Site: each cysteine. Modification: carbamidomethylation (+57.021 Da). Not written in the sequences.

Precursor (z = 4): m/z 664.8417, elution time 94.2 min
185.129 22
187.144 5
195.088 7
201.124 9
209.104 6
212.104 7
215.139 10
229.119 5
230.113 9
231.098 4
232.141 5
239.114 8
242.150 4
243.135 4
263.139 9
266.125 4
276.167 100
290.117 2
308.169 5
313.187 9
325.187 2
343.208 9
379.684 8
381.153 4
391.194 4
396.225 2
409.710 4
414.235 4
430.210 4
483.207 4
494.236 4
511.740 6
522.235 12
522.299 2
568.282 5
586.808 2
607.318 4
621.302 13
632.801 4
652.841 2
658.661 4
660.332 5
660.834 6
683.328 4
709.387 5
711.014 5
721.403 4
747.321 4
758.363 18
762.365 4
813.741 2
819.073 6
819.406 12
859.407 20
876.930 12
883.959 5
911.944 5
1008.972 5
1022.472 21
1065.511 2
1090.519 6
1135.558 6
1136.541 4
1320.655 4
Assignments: y2 +TR = 276.167, y3 +D = 391.194, y4 +M = 522.235, y5 +V = 621.302, y6 +H = 758.363, y6 2+ = 379.684, y7 +T = 859.407, y7 2+ = 430.210, y8 +Y = 1022.472, y8 2+ = 511.740, y9 +I = 1135.558, y9 2+ = 568.282, y10 2+ +E = 632.801, y11 2+ +T = 683.328, y13 2+ +GT = 762.365, y16 2+ +ADL = 911.944, y18 2+ +GH = 1008.972, y19 2+ +L = 1065.511, b2 +AI = 185.129, b3 +Q = 313.187, b4 +T = 414.235, b4-H2O = 396.225, precursor-H2O 4+ = 660.332, internal-TL-CO = 187.144, internal-GH = 195.088, internal-DL-CO = 201.124, internal-HA = 209.104, internal-QT-H2O = 212.104, internal-TL = 215.139, internal-DL = 229.119, internal-QT = 230.113, internal-TE = 231.098, internal-TH = 239.114, internal-IQ = 242.150, internal-EI = 243.135, internal-GHA = 266.125, internal-GHAD = 381.153
Peptide call: AIQTLLGHADLGTTEIYTHVMDTR [confident]
Modified residues: none; Theoretical neutral mass: 2655.3327 Da; Share of listed intensity explained: 73%; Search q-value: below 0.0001; Protein: Tyrosine recombinase XerC (xerC, A1B1J0); Species: Paracoccus denitrificans

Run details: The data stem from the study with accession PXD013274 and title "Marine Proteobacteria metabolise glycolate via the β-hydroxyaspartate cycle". The sample was sourced from Paracoccus denitrificans PD1222. Conditions of this sample: strain: PD1222; material: cells; time: mid-exponential phase; extract: SDS lysate, tryptic peptides (SP3). The proteins were cleaved with trypsin. Note that the instrument was Q Exactive.